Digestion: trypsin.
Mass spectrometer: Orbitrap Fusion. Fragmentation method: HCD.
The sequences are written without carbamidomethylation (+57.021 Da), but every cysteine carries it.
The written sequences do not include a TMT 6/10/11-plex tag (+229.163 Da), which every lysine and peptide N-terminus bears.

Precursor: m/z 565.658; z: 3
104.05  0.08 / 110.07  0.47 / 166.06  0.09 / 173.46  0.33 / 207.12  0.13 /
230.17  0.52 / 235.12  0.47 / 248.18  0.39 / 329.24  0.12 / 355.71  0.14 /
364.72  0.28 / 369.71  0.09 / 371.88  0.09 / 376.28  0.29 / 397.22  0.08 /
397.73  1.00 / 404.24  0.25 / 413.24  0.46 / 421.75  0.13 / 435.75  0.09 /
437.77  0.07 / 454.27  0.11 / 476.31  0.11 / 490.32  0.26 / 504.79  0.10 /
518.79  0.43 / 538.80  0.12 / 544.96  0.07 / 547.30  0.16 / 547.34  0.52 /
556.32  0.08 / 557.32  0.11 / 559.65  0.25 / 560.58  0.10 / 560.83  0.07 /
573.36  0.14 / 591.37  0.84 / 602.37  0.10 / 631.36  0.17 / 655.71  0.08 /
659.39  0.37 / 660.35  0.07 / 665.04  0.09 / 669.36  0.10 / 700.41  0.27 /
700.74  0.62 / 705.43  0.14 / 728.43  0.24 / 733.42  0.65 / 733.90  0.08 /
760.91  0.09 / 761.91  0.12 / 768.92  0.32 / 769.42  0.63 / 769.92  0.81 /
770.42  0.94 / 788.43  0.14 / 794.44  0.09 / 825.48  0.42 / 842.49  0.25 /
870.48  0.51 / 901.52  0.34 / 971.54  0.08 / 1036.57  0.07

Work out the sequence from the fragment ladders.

The 3+ precursor ion, m/z 565.658, has neutral mass 1693.952 Da.

y series, C-terminal residue first, counted from water plus a proton (19.018):
y1 376.28: +357.26 = K(+229.16)
y2 490.32: +114.04 = N
y3 591.37: +101.05 = T
y4 728.43: +137.06 = H
y5 825.48: +97.05 = P
From the final y ion to the full peptide (MH+): 869.48 = a gap that this step does not resolve

b series, read from the N-terminus, beginning at a proton (1.007):
b1 329.24: +328.23 = V with the terminal +229.16
b2 476.31: +147.07 = F
b3 547.34: +71.03 = A
b4 733.42: +186.08 = W
b5 870.48: +137.06 = H

The peptide comes out as VFAWHPHTNK, calculated mass 1693.946 Da.

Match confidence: high
Matched peaks: immonium H at 110.07 | whole tag at 230.17 | b1 at 329.24 | y4-H2O^2+ at 355.71 | y4^2+ at 364.72 | y1 at 376.28 | y5-H2O^2+ at 404.24 | y5^2+ at 413.24 | b5^2+ at 435.75 | b2 at 476.31 | y2 at 490.32 | b3 at 547.34 | precursor-H2O^3+ at 559.65 | y3-H2O at 573.36 | y3 at 591.37 | b9^2+ at 660.35 | a4 at 705.43 | y4 at 728.43 | b4 at 733.42 | y5 at 825.48 | a5 at 842.49 | b5 at 870.48